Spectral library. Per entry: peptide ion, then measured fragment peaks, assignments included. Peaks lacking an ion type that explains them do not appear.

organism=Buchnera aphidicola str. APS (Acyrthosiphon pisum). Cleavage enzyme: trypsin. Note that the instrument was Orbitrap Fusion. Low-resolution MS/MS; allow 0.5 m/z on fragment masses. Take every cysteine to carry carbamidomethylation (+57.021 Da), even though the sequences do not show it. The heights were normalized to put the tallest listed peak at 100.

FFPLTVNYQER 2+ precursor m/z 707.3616
136.08 29 [imm Y]
157.09 29 [y1-H2O]
175.09 49 [y1]
267.12 46 [a2]
295.06 23 [b2]
432.32 35 [y3]
560.41 64 [y9++]
577.37 23 [y4-H2O]
595.33 34 [y4]
709.50 40 [y5]
808.55 36 [y6]
909.46 100 [y7]
910.45 21 [y7 iso1]
1022.63 31 [y8]
1119.55 73 [y9]
1120.60 25 [y9 iso1]
Assignment confidence: 0.99

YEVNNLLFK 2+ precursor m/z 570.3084
120.06 31 [imm F]
129.07 46 [y1-H2O]
147.09 42 [y1]
265.19 100 [a2]
293.13 71 [b2]
294.17 38 [y2]
407.35 24 [y3]
520.39 17 [y4]
733.38 10 [b6]
748.51 36 [y6]
749.55 12 [y6 iso1]
847.58 94 [y7]
848.59 15 [y7 iso1]
976.56 24 [y8]
977.52 12 [y8 iso1]
Assignment confidence: 0.99

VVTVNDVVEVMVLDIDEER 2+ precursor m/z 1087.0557
171.10 34 [a2]
175.02 63 [y1]
199.17 100 [b2]
282.17 77 [b3-H2O]
300.18 75 [b3]
381.27 63 [b4-H2O]
433.21 52 [y3]
611.31 72 [b6-NH3]
628.38 36 [b6]
776.28 60 [y6]
777.29 37 [y6 iso1]
889.42 72 [y7]
988.63 52 [y8]
989.53 28 [y8 iso1]
1119.51 92 [y9]
1120.64 74 [y9 iso1]
1218.66 65 [y10]
1347.80 72 [y11]
1446.74 71 [y12]
1447.76 62 [y12 iso1]
Assignment confidence: 0.99

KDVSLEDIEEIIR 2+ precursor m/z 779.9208
175.08 100 [y1]
244.17 68 [b2]
343.34 68 [b3]
401.37 61 [y3]
887.58 69 [y7]
1016.59 78 [y8]
1129.63 66 [y9]
1216.83 94 [y10]
Assignment confidence: 0.99